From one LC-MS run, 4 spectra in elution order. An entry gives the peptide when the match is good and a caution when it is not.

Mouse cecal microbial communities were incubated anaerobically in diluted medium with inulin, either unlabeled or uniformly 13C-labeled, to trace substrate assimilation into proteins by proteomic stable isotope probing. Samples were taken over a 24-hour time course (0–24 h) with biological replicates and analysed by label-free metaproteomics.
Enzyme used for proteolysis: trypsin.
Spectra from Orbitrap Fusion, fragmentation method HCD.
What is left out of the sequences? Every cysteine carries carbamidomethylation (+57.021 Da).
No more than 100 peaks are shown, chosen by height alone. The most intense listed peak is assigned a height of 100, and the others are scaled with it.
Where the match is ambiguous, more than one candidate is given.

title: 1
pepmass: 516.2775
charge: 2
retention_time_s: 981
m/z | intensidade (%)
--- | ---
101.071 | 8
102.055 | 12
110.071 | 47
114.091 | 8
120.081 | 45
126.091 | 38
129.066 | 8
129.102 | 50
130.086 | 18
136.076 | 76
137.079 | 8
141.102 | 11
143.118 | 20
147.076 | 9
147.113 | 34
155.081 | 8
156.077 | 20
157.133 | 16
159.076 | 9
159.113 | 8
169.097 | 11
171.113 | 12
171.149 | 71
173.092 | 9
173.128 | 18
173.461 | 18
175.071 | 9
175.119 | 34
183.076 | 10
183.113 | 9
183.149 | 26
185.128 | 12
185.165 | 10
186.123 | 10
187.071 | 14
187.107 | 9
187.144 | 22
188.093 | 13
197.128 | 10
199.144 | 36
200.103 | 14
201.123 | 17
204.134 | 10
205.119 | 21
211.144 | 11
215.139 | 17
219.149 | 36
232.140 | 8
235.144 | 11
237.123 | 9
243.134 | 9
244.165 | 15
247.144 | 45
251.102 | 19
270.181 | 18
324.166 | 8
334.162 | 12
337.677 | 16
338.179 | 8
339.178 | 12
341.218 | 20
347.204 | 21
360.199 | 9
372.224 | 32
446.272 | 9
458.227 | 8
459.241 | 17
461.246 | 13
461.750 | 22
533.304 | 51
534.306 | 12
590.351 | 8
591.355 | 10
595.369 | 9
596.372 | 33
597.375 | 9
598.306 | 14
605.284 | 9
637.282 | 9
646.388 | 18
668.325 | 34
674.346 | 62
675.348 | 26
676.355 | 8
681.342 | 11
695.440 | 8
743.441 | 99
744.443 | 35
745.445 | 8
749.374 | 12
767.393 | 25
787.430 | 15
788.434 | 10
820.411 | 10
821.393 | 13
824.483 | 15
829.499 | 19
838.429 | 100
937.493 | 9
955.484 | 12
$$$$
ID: SSNPISVATR
Reliability: 95%
Not ruled out: none
Annotation:
147.076	a2
175.071	b2
175.119	y1
347.204	y3
372.224	y7++
446.272	y4
533.304	y5
534.306	y5 iso1
646.388	y6
668.325	b7-NH3
743.441	y7
744.443	y7 iso1
745.445	y7 iso2

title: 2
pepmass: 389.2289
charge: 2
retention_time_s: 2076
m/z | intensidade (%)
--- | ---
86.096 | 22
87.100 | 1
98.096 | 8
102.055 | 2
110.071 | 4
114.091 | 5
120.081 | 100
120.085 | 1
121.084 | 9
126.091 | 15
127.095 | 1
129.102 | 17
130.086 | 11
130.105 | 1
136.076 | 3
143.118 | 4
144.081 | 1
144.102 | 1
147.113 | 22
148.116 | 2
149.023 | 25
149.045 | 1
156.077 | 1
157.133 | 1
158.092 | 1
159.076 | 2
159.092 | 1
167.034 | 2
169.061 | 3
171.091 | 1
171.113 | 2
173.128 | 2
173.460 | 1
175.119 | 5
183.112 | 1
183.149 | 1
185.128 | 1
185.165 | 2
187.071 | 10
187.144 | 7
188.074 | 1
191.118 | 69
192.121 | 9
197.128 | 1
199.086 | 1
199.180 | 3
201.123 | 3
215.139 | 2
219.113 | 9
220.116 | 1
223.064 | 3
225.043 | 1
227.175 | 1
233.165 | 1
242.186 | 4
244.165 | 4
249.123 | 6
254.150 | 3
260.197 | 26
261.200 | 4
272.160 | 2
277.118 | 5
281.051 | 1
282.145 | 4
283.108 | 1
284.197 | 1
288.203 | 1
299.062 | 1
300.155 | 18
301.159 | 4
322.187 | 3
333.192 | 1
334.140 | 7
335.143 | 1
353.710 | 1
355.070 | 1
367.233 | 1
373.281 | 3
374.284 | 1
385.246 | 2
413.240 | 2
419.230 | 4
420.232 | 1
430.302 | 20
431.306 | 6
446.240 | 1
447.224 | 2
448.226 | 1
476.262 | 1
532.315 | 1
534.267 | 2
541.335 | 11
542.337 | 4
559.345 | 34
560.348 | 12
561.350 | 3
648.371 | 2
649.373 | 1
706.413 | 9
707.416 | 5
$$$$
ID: AFEGLLK
Reliability: 60%
Not ruled out: AFEGLIK 35%
Annotation (first sequence):
86.096	Imm-L/I
87.100	Imm-L/I iso1
102.055	Imm-E
120.081	Imm-F
121.084	Imm-F iso1
129.102	y1-H2O
130.086	y1-NH3
130.105	y1-H2O iso1
143.118	int. GL-CO
147.113	y1
148.116	y1 iso1
159.076	int. EG-CO
169.061	int. EG-H2O
171.113	int. GL
187.071	int. EG
188.074	int. EG iso1
191.118	a2
192.121	a2 iso1
199.180	int. LL-CO
219.113	b2
220.116	b2 iso1
227.175	int. LL
242.186	y2-H2O
249.123	int. FE-CO
260.197	y2
261.200	y2 iso1
277.118	int. FE
282.145	int. EGL-H2O
284.197	int. GLL
300.155	int. EGL
301.159	int. EGL iso1
334.140	int. FEG
335.143	int. FEG iso1
353.710	y6++
373.281	y3
374.284	y3 iso1
413.240	int. EGLL
430.302	y4
431.306	y4 iso1
447.224	int. FEGL
448.226	int. FEGL iso1
541.335	y5-H2O
542.337	y5-H2O iso1
559.345	y5
560.348	y5 iso1
561.350	y5 iso2
706.413	y6
707.416	y6 iso1

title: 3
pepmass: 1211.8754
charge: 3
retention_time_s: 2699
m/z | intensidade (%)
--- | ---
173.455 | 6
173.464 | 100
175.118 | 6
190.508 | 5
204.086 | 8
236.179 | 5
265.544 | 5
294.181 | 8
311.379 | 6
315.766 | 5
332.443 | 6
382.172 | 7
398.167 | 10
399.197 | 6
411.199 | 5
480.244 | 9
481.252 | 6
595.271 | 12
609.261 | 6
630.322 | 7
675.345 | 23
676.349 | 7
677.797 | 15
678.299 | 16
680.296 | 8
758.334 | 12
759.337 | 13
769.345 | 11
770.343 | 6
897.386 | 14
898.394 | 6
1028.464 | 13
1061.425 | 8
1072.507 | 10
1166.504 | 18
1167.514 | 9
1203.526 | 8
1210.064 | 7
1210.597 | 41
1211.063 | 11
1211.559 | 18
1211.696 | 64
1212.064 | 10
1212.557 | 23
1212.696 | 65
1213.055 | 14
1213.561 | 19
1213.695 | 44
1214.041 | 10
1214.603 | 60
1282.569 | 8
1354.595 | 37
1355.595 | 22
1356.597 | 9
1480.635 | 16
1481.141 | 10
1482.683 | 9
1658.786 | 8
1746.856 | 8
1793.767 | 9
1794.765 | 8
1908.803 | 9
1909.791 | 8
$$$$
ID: LYQQAAPQGDPNAQGSVDPNGGNPGGDGNVYDADFK
Reliability: 90%
Not ruled out: none
Annotation:
294.181	y2
398.167	int. PQGD
399.197	int. QQAA
411.199	int. PNAQ
480.244	y4
481.252	y4 iso1
595.271	y5
609.261	int. PQGDPN
675.345	b6
676.349	b6 iso1
677.797	y13++
678.299	y13++ iso1
758.334	y6
897.386	y18++
1028.464	y9
1072.507	b10
1354.595	y13
1355.595	y13 iso1
1356.597	y13 iso2
1482.683	b14
1793.767	y18
1794.765	y18 iso1
1908.803	y19
1909.791	y19 iso1

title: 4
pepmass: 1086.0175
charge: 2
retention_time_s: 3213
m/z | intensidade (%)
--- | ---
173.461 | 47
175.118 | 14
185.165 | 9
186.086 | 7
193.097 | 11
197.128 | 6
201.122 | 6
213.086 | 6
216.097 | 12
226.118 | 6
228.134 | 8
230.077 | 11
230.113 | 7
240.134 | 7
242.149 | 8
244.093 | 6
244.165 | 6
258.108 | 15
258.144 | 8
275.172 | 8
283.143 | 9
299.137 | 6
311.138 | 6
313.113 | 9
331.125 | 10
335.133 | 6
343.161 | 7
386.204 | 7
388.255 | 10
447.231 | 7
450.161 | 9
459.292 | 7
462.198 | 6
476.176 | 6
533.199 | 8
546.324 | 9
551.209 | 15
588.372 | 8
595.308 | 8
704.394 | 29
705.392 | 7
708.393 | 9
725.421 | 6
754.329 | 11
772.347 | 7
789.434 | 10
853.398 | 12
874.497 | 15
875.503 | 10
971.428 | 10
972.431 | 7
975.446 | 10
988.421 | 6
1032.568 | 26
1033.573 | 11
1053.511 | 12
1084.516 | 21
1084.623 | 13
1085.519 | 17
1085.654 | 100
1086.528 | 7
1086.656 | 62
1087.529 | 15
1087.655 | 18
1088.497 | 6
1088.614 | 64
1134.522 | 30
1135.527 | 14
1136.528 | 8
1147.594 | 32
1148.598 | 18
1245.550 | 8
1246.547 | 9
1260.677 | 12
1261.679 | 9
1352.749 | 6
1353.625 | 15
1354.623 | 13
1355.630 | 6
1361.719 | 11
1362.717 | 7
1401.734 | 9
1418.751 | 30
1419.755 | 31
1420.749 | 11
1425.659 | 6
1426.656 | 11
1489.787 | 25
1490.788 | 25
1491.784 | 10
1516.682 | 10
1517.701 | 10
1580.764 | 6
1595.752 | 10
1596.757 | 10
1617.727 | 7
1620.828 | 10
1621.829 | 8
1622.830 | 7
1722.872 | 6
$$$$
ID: none found